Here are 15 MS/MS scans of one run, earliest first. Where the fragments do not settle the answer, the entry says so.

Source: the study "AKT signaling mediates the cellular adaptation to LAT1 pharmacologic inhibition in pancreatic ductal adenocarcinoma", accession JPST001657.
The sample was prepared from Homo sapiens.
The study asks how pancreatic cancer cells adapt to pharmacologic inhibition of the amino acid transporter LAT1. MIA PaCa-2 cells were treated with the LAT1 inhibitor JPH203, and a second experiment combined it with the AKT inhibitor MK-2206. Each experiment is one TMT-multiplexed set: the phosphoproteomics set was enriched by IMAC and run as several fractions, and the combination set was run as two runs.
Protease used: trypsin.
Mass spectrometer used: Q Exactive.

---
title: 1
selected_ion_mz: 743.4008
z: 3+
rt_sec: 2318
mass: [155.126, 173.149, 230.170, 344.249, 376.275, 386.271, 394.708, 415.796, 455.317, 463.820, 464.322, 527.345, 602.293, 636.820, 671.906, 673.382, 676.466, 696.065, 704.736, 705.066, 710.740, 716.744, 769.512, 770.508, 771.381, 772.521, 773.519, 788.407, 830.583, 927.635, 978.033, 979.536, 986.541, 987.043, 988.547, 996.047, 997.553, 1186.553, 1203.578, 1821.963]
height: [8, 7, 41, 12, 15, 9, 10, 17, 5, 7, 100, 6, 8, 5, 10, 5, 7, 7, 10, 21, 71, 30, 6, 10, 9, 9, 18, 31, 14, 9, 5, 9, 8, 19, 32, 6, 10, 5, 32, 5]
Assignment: (+229.16)-RASEDTTSGS(+79.97)PPK(+229.16)K(+229.16)
Match confidence: very likely, 90%
Not ruled out: none
Molecular formula: C83[13C]12H162N22[15N]3O33P | Error: -0.6 ppm
Fragment ions: 376.275 [y1]; 830.583 [y3]; 415.796 [y3++]; 927.635 [y4]; 464.322 [y4++]; 386.271 [b1]; 673.382 [b4]; 788.407 [b5]; 394.708 [b5++]; 527.345 [y6-H3PO4++]; 671.906 [y9-H3PO4++]; 771.381 [b5-NH3]; 1203.578 [b10-H3PO4]; 602.293 [b10-H3PO4++]; 710.740 [precursor-H3PO4+++]; 455.317 [internal-PK(+229.16)]; 230.170 [cleaved tag]

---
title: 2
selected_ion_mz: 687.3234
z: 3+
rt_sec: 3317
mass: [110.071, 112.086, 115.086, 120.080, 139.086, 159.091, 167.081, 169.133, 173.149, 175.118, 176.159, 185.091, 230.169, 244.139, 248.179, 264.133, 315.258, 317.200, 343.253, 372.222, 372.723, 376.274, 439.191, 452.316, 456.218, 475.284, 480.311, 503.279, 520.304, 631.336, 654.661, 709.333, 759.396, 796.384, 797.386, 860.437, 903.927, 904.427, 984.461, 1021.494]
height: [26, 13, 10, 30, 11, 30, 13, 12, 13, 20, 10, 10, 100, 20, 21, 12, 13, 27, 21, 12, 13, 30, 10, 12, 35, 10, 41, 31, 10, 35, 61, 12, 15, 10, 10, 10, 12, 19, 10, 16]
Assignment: (+229.16)-SWQQTTFQNRPDS(+79.97)R
Match confidence: near certain, 99%
Not ruled out: none
Molecular formula: C82[13C]4H132N26[15N]O30P | Error: +0.4 ppm
Fragment ions: 175.118 [y1]; 317.200 [b1]; 503.279 [b2]; 631.336 [b3]; 759.396 [b4]; 860.437 [b5]; 244.139 [y2-H3PO4]; 456.218 [y4-H3PO4]; 475.284 [a2]; 654.661 [precursor-H3PO4+++]; 112.086 [immonium R-NH3]; 120.080 [immonium F]; 159.091 [immonium W]; 230.169 [cleaved tag]

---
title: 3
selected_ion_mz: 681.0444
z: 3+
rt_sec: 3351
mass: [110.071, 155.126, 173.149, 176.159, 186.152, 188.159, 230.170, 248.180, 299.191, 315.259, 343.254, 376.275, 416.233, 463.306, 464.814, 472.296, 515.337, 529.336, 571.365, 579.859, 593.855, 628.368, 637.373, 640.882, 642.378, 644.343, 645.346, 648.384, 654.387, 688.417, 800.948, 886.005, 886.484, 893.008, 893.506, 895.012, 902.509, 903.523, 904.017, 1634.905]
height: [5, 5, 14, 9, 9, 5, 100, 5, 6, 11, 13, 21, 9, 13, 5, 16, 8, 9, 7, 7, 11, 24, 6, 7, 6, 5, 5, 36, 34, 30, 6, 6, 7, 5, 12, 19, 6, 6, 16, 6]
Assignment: (+229.16)-IEVK(+229.16)EES(+79.97)PQSK(+229.16)
Match confidence: near certain, 99%
Not ruled out: none
Molecular formula: C78[13C]12H153N17[15N]3O30P | Error: +0.0 ppm
Fragment ions: 376.275 [y1]; 463.306 [y2]; 688.417 [y4]; 343.254 [b1]; 472.296 [b2]; 571.365 [b3]; 464.814 [b4++]; 529.336 [b5++]; 593.855 [b6++]; 886.484 [y6-H3PO4]; 800.948 [y10-H3PO4++]; 628.368 [b7-H3PO4++]; 315.259 [a1]; 648.384 [precursor-H3PO4+++]; 230.170 [cleaved tag]

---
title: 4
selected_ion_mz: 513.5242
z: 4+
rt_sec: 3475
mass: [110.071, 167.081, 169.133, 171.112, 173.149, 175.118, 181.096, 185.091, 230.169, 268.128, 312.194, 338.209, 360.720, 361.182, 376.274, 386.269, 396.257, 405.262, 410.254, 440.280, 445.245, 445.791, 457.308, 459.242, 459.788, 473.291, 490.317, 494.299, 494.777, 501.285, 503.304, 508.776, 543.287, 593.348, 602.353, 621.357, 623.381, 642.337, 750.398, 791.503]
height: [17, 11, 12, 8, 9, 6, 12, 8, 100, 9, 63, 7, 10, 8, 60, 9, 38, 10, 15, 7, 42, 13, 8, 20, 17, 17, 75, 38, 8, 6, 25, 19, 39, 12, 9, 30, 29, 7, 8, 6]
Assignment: (+229.16)-RAPS(+79.97)PVVSPTEMNK(+229.16)
Match confidence: near certain, 99%
Not ruled out: none
Molecular formula: C80[13C]8H150N21[15N]2O28PS | Error: -0.5 ppm
Fragment ions: 376.274 [y1]; 490.317 [y2]; 621.357 [y3]; 750.398 [y4]; 386.269 [b1]; 457.308 [b2]; 361.182 [b4++]; 459.242 [b6++]; 508.776 [b7++]; 473.291 [y2-NH3]; 440.280 [b2-NH3]; 623.381 [b4-H3PO4]; 312.194 [b4-H3PO4++]; 360.720 [b5-H3PO4++]; 410.254 [b6-H3PO4++]; 459.788 [b7-H3PO4++]; 503.304 [b8-H3PO4++]; 543.287 [b8-H2O++]; 602.353 [b10-H3PO4++]; 642.337 [b10-H2O++]; 167.081 [internal-SP-H2O]; 185.091 [internal-SP]; 230.169 [cleaved tag]

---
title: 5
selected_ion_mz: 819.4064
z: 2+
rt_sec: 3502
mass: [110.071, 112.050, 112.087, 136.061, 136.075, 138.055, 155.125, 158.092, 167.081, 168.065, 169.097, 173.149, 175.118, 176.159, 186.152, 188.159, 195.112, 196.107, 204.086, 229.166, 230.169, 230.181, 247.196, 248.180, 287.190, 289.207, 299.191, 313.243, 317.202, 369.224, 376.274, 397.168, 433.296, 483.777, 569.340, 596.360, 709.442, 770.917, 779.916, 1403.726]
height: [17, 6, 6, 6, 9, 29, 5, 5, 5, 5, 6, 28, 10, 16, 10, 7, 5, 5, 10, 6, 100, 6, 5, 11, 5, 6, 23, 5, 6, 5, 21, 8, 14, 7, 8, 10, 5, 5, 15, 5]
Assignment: (+229.16)-S(+79.97)PSTSC(+57.02)LYGK(+229.16)
Match confidence: likely, 80%
Not ruled out: something else (long shot, 20%)
Fragment ions: 376.274 [y1]; 433.296 [y2]; 596.360 [y3]; 709.442 [y4]; 397.168 [b1]; 136.075 [immonium Y]; 230.169 [cleaved tag]

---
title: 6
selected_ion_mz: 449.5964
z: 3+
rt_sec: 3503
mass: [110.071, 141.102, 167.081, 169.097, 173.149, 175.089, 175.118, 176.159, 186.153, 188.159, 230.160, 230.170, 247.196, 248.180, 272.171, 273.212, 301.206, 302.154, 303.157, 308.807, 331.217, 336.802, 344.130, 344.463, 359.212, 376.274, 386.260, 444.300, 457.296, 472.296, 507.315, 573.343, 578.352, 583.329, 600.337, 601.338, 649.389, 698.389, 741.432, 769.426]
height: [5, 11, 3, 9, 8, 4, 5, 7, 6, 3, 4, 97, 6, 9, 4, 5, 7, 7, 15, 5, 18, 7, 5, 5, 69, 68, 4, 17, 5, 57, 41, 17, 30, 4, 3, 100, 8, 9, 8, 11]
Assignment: (+229.16)-EIEIC(+57.02)PK(+229.16)
Match confidence: likely, 80%
Not ruled out: something else (long shot, 20%)
Fragment ions: 376.274 [y1]; 359.212 [b1]; 472.296 [b2]; 601.338 [b3]; 583.329 [b3-H2O]; 331.217 [a1]; 444.300 [a2]; 573.343 [a3]; 230.170 [cleaved tag]

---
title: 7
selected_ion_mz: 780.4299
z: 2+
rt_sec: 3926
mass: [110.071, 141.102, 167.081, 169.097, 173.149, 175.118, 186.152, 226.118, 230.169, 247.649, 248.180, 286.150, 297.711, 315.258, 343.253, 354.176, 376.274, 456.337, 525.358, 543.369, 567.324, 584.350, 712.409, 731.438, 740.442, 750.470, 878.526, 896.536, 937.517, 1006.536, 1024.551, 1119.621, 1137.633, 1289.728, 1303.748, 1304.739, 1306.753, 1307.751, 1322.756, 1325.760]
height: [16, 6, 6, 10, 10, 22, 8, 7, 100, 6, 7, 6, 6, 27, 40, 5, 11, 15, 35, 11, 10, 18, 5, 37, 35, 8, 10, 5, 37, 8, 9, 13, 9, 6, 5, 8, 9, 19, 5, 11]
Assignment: (+229.16)-LLS(+79.97)PQQPALQR
Match confidence: near certain, 99%
Not ruled out: none
Molecular formula: C63[13C]4H116N18[15N]O21P | Error: +1.1 ppm
Fragment ions: 175.118 [y1]; 584.350 [y5]; 712.409 [y6]; 937.517 [y8]; 343.253 [b1]; 456.337 [b2]; 286.150 [y2-NH3]; 567.324 [y5-NH3]; 1006.536 [y9-H3PO4]; 1119.621 [y10-H3PO4]; 525.358 [b3-H3PO4]; 750.470 [b5-H3PO4]; 878.526 [b6-H3PO4]; 315.258 [a1]; 731.438 [precursor-H3PO4++]; 141.102 [internal-PA-CO]; 169.097 [internal-PA]; 226.118 [internal-PQ]; 354.176 [internal-PQQ]; 230.169 [cleaved tag]

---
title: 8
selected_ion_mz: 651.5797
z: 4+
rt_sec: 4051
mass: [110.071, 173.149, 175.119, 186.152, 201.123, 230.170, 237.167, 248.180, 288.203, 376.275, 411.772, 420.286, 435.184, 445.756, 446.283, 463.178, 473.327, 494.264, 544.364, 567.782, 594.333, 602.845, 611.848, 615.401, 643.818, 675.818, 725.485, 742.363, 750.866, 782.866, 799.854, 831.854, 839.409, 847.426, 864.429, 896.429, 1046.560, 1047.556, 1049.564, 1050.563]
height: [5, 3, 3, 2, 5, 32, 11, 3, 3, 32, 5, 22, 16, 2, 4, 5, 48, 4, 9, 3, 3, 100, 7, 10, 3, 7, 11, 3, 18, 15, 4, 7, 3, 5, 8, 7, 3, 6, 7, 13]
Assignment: (+229.16)-TGTC(+57.02)RIS(+79.97)M(+15.99)SEVDLNVAAPK(+229.16)
Match confidence: toss-up, 55%
Not ruled out: (+229.16)-T(+79.97)GTC(+57.02)RISM(+15.99)SEVDLNVAAPK(+229.16) (long shot, 25%); (+229.16)-TGT(+79.97)C(+57.02)RISM(+15.99)SEVDLNVAAPK(+229.16) (long shot, 15%)
Positional isomers that this scan does not fully resolve.
Fragment ions (best match): 376.275 [y1]; 473.327 [y2]; 237.167 [y2++]; 544.364 [y3]; 615.401 [y4]; 831.854 [b12++]; 494.264 [b7-H3PO4++]; 567.782 [b8-H3PO4++]; 675.818 [b10-H3PO4++]; 782.866 [b12-H3PO4++]; 839.409 [b13-H3PO4++]; 896.429 [b14-H3PO4++]; 230.170 [cleaved tag]

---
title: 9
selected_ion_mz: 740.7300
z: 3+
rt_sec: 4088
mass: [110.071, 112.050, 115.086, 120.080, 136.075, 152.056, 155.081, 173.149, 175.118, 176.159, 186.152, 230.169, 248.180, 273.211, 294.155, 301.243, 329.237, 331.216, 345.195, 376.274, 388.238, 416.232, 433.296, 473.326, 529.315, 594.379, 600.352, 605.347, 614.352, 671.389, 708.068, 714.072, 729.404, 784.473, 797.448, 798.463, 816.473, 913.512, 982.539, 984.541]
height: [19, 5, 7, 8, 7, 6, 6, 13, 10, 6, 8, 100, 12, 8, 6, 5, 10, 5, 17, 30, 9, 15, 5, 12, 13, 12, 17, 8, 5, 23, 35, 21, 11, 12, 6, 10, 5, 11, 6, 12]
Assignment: (+229.16)-DALAALET(+79.97)PGRPSQQK(+229.16)
Match confidence: very likely, 90%
Not ruled out: (+229.16)-DALAALETPGRPS(+79.97)QQK(+229.16) (long shot, 10%)
Positional isomers that this scan does not fully resolve.
Molecular formula: C87[13C]8H161N24[15N]2O32P | Error: -1.6 ppm
Fragment ions (best match): 376.274 [y1]; 816.473 [y5]; 345.195 [b1]; 416.232 [b2]; 529.315 [b3]; 600.352 [b4]; 671.389 [b5]; 784.473 [b6]; 913.512 [b7]; 798.463 [y5-H2O]; 605.347 [y9-H3PO4++]; 797.448 [y13-H3PO4++]; 388.238 [a2]; 708.068 [precursor-H3PO4+++]; 230.169 [cleaved tag]

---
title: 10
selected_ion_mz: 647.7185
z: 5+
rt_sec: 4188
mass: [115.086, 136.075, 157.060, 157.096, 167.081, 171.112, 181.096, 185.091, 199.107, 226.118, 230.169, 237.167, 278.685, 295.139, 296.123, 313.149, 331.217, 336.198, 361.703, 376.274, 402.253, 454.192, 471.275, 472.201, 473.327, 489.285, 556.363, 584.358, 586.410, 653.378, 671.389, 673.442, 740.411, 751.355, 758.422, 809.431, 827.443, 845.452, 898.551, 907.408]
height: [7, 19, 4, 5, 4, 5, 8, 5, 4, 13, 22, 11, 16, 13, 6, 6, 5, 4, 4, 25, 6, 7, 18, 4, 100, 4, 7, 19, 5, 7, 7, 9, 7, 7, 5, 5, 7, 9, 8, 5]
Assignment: (+229.16)-TAS(+79.97)ISSSPSEGTPTVGSYGC(+57.02)TPQSLPK(+229.16)
Match confidence: likely, 65%
Not ruled out: (+229.16)-TASIS(+79.97)SSPSEGTPTVGSYGC(+57.02)TPQSLPK(+229.16) (long shot, 15%); something else (long shot, 20%)
Positional isomers that this scan does not fully resolve.
Fragment ions (best match): 376.274 [y1]; 473.327 [y2]; 237.167 [y2++]; 586.410 [y3]; 673.442 [y4]; 898.551 [y6]; 331.217 [b1]; 402.253 [b2]; 471.275 [b3-H3PO4]; 584.358 [b4-H3PO4]; 671.389 [b5-H3PO4]; 751.355 [b5-H2O]; 758.422 [b6-H3PO4]; 845.452 [b7-H3PO4]; 157.096 [internal-VG]; 167.081 [internal-SP-H2O]; 171.112 [internal-TP-CO]; 181.096 [internal-TP-H2O]; 185.091 [internal-SP]; 199.107 [internal-TP]; 226.118 [internal-PQ]; 295.139 [internal-PQS-H2O]; 313.149 [internal-PQS]; 472.201 [internal-PSEGT]; 136.075 [immonium Y]; 230.169 [cleaved tag]

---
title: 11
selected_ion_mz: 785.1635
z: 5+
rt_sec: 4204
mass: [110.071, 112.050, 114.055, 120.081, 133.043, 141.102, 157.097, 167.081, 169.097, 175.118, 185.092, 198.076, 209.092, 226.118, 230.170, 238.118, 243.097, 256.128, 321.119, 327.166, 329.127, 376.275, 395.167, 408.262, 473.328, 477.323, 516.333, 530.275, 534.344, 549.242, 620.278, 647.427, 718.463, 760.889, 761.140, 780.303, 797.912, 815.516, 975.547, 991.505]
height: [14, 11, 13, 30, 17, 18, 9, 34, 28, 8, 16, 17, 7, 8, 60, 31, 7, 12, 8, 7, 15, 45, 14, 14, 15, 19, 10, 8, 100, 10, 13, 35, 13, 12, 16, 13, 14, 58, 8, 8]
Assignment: (+42.01)-AEPSAATQSHSISSSSFGAEPSAPGGGGS(+79.97)PGAC(+57.02)PALGTK(+229.16)
Match confidence: likely, 65%
Not ruled out: something else (long shot, 35%)
Fragment ions: 376.275 [y1]; 477.323 [y2]; 534.344 [y3]; 647.427 [y4]; 718.463 [y5]; 815.516 [y6]; 408.262 [y6++]; 975.547 [y7]; 114.055 [b1]; 243.097 [b2]; 516.333 [y3-H2O]; 797.912 [y16-H3PO4++]; 141.102 [internal-AP-CO]; 157.097 [internal-PS-CO]; 167.081 [internal-PS-H2O]; 169.097 [internal-AP]; 185.092 [internal-PS]; 226.118 [internal-APG]; 238.118 [internal-PSA-H2O]; 256.128 [internal-PSA]; 327.166 [internal-PSAA]; 329.127 [internal-AC(+57.02)P]; 110.071 [immonium H]; 120.081 [immonium F]; 133.043 [immonium C(cam)]; 230.170 [cleaved tag]

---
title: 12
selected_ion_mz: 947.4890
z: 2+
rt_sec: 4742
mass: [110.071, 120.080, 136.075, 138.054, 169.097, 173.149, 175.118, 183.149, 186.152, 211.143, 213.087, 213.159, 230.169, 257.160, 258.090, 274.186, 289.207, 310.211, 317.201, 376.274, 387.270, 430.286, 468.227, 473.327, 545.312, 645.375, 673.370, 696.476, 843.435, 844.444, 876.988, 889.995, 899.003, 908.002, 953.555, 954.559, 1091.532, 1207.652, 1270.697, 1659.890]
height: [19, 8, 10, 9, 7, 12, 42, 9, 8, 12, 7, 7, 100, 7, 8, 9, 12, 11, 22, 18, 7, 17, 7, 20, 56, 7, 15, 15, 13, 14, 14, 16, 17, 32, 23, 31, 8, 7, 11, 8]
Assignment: (+229.16)-SLDQTS(+79.97)PC(+57.02)PLVLVR
Match confidence: very likely, 85%
Not ruled out: (+229.16)-SLDQT(+79.97)SPC(+57.02)PLVLVR (long shot, 15%)
Positional isomers that this scan does not fully resolve.
Molecular formula: C76[13C]4H138N20[15N]O27PS | Error: +0.0 ppm
Fragment ions (best match): 175.118 [y1]; 274.186 [y2]; 387.270 [y3]; 696.476 [y6]; 953.555 [y8]; 317.201 [b1]; 430.286 [b2]; 545.312 [b3]; 673.370 [b4]; 257.160 [y2-NH3]; 843.435 [b6-H3PO4]; 289.207 [a1]; 645.375 [a4]; 310.211 [internal-PLV]; 468.227 [internal-PC(+57.02)PL]; 230.169 [cleaved tag]

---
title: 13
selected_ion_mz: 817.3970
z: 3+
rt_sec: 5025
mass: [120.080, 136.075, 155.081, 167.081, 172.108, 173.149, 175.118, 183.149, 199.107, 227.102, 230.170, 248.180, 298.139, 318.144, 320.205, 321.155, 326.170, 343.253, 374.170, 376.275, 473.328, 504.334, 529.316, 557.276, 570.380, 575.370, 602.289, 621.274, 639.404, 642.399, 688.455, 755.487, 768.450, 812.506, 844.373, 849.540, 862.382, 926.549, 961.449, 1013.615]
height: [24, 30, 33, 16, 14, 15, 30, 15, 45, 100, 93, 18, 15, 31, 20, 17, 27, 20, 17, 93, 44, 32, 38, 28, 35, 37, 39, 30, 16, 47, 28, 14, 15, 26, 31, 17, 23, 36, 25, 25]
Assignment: (+229.16)-LGELLGNPEGQSLGSS(+79.97)PSQDR
Match confidence: toss-up, 60%
Not ruled out: (+229.16)-LGELLGNPEGQSLGS(+79.97)SPSQDR (long shot, 20%); (+229.16)-LGELLGNPEGQS(+79.97)LGSSPSQDR (long shot, 10%)
Positional isomers that this scan does not fully resolve.
Fragment ions (best match): 175.118 [y1]; 602.289 [y5]; 343.253 [b1]; 529.316 [b3]; 642.399 [b4]; 755.487 [b5]; 812.506 [b6]; 926.549 [b7]; 230.170 [cleaved tag]

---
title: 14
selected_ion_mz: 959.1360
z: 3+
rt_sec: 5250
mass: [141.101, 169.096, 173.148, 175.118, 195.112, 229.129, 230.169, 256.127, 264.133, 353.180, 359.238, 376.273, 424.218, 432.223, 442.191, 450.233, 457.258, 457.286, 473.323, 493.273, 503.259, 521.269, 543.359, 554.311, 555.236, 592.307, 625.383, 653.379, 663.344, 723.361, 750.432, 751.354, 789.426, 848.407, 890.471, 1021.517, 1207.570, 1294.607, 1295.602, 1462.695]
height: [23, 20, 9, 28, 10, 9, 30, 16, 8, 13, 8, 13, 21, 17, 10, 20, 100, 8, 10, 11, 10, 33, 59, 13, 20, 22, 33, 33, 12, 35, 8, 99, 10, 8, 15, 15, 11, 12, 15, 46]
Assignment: (+229.16)-SGT(+79.97)PVPPPSAAAAPASGEMTMDALLAR
Match confidence: very likely, 85%
Not ruled out: (+229.16)-S(+79.97)GTPVPPPSAAAAPASGEMTMDALLAR (long shot, 10%)
Positional isomers that this scan does not fully resolve.
Molecular formula: C117[13C]4H201N31[15N]O42PS2 | Error: +0.1 ppm
Fragment ions (best match): 175.118 [y1]; 359.238 [y3]; 543.359 [y5]; 789.426 [y7]; 890.471 [y8]; 1021.517 [y9]; 1207.570 [y11]; 1294.607 [y12]; 1462.695 [y14]; 555.236 [b3]; 751.354 [b5]; 848.407 [b6]; 229.129 [y2-NH3]; 457.258 [b3-H3PO4]; 554.311 [b4-H3PO4]; 653.379 [b5-H3PO4]; 750.432 [b6-H3PO4]; 723.361 [a5]; 141.101 [internal-AP-CO]; 169.096 [internal-AP]; 195.112 [internal-PP]; 256.127 [internal-PSA]; 353.180 [internal-PPSA]; 424.218 [internal-PPSAA]; 442.191 [internal-PASGE]; 450.233 [internal-PPPSA]; 521.269 [internal-PPPSAA]; 230.169 [cleaved tag]; 1295.602 [y12 M+1]

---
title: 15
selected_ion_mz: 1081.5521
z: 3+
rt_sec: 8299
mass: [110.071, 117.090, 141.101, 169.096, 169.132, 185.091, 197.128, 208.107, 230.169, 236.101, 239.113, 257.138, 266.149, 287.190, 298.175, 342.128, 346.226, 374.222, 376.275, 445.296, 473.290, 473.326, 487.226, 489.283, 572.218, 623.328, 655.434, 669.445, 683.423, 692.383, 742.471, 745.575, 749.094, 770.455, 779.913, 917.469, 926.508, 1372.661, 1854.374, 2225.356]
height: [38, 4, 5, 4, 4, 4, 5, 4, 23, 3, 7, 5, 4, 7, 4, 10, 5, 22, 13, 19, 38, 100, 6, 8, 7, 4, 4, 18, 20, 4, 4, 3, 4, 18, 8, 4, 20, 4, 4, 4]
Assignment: (+229.16)-GSVPLSSS(+79.97)PPATHFPDETEITNPVPK(+229.16)
Match confidence: likely, 65%
Not ruled out: (+229.16)-GSVPLSS(+79.97)SPPATHFPDETEITNPVPK(+229.16) (long shot, 15%); something else (long shot, 20%)
Positional isomers that this scan does not fully resolve.
Fragment ions (best match): 376.275 [y1]; 473.326 [y2]; 669.445 [y4]; 287.190 [b1]; 374.222 [b2]; 473.290 [b3]; 683.423 [b5]; 770.455 [b6]; 926.508 [b8-H3PO4]; 1372.661 [b12-H2O]; 346.226 [a2]; 445.296 [a3]; 655.434 [a5]; 141.101 [internal-PA-CO]; 169.096 [internal-PA]; 169.132 [internal-VP-CO]; 197.128 [internal-VP]; 239.113 [internal-TH]; 266.149 [internal-PPA]; 298.175 [internal-PLS]; 342.128 [internal-PDE]; 572.218 [internal-PDETE]; 110.071 [immonium H]; 230.169 [cleaved tag]